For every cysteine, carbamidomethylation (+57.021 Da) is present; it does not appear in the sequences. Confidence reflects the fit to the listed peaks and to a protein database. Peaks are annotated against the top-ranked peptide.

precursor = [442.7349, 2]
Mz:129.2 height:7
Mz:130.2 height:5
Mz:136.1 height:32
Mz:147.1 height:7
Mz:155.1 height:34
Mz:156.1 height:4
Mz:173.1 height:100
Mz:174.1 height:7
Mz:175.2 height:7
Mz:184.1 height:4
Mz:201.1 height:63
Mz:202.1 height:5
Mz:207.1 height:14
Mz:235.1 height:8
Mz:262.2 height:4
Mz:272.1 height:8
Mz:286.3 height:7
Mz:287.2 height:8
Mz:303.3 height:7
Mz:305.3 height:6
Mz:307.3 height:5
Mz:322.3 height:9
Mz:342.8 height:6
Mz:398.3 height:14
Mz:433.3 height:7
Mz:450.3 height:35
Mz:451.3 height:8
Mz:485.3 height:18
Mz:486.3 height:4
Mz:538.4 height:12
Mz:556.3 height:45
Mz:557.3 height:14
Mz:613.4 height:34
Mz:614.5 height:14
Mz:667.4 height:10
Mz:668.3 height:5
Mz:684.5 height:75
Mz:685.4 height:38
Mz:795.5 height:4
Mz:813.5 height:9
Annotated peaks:
- 173.1: a2
- 684.5: y5
- 201.1: b2
- 685.4: y5 isotope
- 450.3: y3
- 613.4: y4
- 136.1: immonium Y
- 398.3: y6-H2O++
- 614.5: y4 isotope
- 667.4: y5-NH3
- 813.5: y6
- 451.3: y3 isotope
- 272.1: b3
- 433.3: y3-NH3
- 303.3: y2
- 286.3: y2-NH3
- 147.1: y1
- 129.2: y1-H2O
- 342.8: y5++
- 668.3: y5-NH3 isotope
- 307.3: y4++
- 184.1: b2-NH3
- 795.5: y6-H2O
First choice: AEAYFRK (confident)
Modified residues: none
Formula: C41H61N11O11
Error: +0.1 ppm
Share of listed intensity explained: 71%
Bonds covered: 6 of 6
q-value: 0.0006
Measured neutral mass: 883.455 Da

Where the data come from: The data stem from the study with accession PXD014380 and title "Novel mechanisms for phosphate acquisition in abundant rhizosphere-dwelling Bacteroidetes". The sample was taken from Flavobacterium sp. 316. Conditions of this sample: strain: DSM2064 (UW101); treatment: phosphate deplete; dose: 50 µM KH2PO4; medium: Minimal A medium with glucose. Cleaved with trypsin. For these measurements the instrument was Orbitrap Fusion ETD. Fragment masses are of low resolution, good to about 0.5 m/z.